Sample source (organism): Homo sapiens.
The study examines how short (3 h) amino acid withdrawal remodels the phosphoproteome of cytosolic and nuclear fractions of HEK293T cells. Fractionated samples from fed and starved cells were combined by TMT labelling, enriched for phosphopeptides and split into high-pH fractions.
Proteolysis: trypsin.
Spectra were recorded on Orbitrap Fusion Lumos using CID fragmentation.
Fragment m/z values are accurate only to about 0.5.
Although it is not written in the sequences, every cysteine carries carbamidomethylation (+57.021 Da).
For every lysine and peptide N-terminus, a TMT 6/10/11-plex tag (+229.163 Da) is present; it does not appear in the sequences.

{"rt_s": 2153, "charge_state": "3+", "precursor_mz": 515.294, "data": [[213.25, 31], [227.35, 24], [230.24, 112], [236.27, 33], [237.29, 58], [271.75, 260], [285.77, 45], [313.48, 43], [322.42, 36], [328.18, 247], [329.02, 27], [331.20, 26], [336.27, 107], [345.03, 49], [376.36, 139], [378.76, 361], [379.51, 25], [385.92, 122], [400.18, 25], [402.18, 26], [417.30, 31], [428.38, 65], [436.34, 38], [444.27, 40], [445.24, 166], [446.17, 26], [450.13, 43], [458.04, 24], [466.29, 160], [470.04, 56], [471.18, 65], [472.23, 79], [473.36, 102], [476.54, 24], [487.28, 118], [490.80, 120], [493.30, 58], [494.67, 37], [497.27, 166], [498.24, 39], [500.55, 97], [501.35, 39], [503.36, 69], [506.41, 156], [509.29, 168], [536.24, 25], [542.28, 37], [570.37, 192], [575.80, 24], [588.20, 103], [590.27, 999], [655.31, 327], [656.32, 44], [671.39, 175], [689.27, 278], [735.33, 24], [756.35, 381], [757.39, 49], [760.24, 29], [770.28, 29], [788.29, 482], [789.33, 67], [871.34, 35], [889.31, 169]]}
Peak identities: 376.36 y1 +K, 542.28 y3 +S(-18.01)P, 271.75 y3^2, 655.31 y4 +I, 328.18 y4^2, 756.35 y5 +T, 378.76 y5^2, 428.38 y6^2 +V, 588.20 b3 +END, 689.27 b4 +T, 788.29 b5 +V, 889.31 b6 +T, 671.39 b4-H2O, 331.20 a1, 445.24 b6^2 or a2, 473.36 y2 or b2, 509.29 prec-H2O^3, 656.32 y4 M+1, 757.39 y5 M+1, 789.33 b5 M+1
Peptide candidates:
  ENDTVTIS(-18.01)PK: 90%
Modified residues: dehydration on S8
Chemical formula: C62[13C]8H116N14[15N]2O22
Backbone bonds with an ion: 6 of 9
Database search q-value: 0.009
Species: Homo sapiens
Observed mass: 1542.860 Da